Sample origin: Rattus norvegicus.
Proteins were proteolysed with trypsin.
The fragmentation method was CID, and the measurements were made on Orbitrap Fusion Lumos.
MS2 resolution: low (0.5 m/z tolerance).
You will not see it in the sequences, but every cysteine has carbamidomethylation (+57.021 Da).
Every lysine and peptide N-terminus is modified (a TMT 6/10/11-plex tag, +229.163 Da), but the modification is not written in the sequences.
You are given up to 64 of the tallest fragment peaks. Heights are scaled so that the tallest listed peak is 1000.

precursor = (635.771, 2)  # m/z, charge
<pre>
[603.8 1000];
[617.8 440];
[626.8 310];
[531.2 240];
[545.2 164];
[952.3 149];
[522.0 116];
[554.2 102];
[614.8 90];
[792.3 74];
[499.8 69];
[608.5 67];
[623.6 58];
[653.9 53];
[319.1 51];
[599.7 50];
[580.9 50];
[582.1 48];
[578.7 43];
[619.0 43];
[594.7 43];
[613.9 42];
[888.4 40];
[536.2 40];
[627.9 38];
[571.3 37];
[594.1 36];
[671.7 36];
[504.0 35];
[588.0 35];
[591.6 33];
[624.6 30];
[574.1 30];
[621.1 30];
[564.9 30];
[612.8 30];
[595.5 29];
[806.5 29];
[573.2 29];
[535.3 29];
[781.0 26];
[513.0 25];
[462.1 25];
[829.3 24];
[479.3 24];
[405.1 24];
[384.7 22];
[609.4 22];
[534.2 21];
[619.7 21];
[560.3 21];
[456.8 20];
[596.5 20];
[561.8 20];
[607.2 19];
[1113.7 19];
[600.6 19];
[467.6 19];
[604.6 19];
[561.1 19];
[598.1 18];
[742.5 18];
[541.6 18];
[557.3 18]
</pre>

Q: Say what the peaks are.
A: y2 +HY (319.1), y3 +C (479.3), b5 (792.3), b6 +C (952.3), b3-NH3 (545.2), a3 (534.2), prec-H2O++ (626.8)

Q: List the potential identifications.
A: QM[Oxidation]GTECHY
Posterior probability: 0.98
Runners-up: none

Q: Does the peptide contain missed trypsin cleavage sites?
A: None present.

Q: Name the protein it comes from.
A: Dehydrogenase/reductase 3 (Dhrs3, A0ABZ3NNF2), residues 85 to 92.

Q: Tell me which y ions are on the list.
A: y2 and y3.

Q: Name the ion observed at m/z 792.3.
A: m/z 792.3 is assigned as b5, that is, the first 5 residues (QMGTE), charge 1+.